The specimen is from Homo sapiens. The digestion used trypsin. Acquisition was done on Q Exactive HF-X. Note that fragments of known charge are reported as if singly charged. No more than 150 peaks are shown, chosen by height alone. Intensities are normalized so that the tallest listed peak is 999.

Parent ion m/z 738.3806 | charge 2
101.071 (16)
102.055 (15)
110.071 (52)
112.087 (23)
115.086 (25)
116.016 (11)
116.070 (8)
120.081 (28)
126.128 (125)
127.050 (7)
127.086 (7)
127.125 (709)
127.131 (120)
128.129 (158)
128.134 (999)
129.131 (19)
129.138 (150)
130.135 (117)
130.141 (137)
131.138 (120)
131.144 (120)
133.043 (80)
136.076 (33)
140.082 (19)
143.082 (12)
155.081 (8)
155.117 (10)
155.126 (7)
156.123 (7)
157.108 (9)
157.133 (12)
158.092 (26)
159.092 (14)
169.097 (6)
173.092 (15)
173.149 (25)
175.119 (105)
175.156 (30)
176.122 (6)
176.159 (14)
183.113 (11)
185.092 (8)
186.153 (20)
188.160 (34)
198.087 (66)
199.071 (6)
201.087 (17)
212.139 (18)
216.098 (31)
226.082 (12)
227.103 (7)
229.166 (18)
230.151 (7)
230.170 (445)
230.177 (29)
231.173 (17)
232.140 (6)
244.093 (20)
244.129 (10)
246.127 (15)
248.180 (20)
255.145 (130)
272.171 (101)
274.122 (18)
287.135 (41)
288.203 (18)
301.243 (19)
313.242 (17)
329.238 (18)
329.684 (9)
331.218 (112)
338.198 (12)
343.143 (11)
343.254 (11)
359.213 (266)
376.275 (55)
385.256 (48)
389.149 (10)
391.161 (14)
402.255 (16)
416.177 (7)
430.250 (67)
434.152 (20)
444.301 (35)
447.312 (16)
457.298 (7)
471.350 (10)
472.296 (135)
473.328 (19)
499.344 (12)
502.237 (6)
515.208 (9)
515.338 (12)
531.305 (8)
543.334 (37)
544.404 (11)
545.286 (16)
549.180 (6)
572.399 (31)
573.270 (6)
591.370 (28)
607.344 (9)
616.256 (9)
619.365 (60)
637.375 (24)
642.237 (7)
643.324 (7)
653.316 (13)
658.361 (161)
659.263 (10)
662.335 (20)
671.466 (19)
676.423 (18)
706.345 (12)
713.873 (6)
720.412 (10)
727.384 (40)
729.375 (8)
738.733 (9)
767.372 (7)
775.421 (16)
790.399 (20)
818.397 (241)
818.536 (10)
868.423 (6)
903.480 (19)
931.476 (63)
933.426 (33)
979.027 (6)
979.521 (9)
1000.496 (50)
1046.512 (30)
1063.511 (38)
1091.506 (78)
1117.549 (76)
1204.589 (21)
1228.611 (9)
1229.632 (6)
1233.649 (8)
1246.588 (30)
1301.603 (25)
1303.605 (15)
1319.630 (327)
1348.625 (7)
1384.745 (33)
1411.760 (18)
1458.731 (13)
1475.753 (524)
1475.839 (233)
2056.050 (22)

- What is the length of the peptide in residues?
  It has 10 residues.

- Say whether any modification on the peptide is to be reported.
  Affirmative: a TMT 6/10/11-plex tag on the N-terminus, carbamidomethylation on C5 and carbamidomethylation on C7.

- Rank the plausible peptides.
  [+229.1629]-EALDC[+57.0215]LC[+57.0215]IPR (confidence 99%)

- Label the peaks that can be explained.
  [(128.13, "reporter ion"), (127.13, "reporter ion"), (1475.75, "prec"), (230.17, "tag ion"), (359.21, "b1"), (818.40, "b5"), (658.36, "b4"), (128.13, "reporter ion"), (129.14, "reporter ion"), (130.14, "reporter ion"), (255.15, "y2-NH3"), (126.13, "reporter ion"), (131.14, "reporter ion"), (131.14, "reporter ion"), (127.13, "reporter ion"), (130.14, "reporter ion"), (331.22, "a1"), (175.12, "y1"), (272.17, "y2"), (133.04, "Imm-C(cam)"), (1091.51, "b7"), (1117.55, "y9"), (430.25, "b2"), (931.48, "b6"), (385.26, "y3"), (1063.51, "a7"), (543.33, "b3"), (933.43, "y7"), (1046.51, "y8"), (158.09, "y1-NH3"), (112.09, "Imm-R-NH3"), (1204.59, "b8"), (434.15, "int. C[+57.0215]LC[+57.0215]"), (790.40, "a5"), (129.13, "reporter ion"), (903.48, "a6"), (231.17, "tag ion+i"), (402.26, "a2"), (545.29, "y4"), (102.06, "Imm-E"), (515.34, "a3"), (389.15, "int. LDC[+57.0215]"), (157.11, "y1-H2O"), (729.38, "prec-H2O(2+)"), (549.18, "int. DC[+57.0215]LC[+57.0215]"), (176.12, "y1+i")]

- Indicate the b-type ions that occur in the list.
  b1, b2, b3, b4, b5, b6, b7 and b8.